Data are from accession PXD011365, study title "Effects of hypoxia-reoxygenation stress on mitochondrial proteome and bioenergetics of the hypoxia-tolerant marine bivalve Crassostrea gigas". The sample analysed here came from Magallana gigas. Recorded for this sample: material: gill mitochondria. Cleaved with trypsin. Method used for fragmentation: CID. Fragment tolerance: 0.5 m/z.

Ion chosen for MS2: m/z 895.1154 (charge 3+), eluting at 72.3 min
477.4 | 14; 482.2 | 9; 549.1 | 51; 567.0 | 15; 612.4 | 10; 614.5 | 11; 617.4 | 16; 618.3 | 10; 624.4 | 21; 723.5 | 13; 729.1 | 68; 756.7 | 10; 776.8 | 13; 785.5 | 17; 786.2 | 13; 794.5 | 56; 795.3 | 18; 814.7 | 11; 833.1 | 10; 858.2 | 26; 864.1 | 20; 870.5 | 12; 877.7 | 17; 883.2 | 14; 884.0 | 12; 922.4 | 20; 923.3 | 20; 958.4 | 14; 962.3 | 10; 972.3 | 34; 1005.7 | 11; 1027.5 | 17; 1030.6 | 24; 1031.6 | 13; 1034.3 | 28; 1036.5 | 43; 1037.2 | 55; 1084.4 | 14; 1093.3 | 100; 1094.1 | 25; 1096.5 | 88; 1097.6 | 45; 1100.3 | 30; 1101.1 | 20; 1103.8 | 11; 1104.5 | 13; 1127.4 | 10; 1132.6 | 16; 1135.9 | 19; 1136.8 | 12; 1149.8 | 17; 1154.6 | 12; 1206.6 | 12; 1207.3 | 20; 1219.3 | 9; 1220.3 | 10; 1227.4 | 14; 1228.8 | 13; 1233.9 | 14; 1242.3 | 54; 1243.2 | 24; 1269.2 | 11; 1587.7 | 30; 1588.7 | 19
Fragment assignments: 477.4 y4, 624.4 y5, 870.5 y7, 1096.5 y9, 549.1 y9++, 1227.4 y10, 614.5 y10++, 756.7 y12++, 814.7 y13++, 858.2 y14++, 922.4 y15++, 972.3 y16++, 1036.5 y17++, 1093.3 y18++, 1149.8 y19++, 1206.6 y20++, 1242.3 y21++, 612.4 b6, 1587.7 b14, 794.5 b14++, 1030.6 b18++, 1104.5 b19++, 1154.6 b20++, 1269.2 b22++, 482.2 b5-NH3, 785.5 b14-H2O++, 729.1 b13++ or y18+++, 1097.6 y9 iso1, 1588.7 b14 iso1
Suggested sequence: VTANLIEVESDREMPEFVFTQTK
Certainty: 99%
Elemental formula: C118H187N29O40S; Theoretical neutral mass: 2682.3211 Da; Matched intensity: 59%; Cleavages seen: 17 of 22; Precursor neutral mass: 2682.324 Da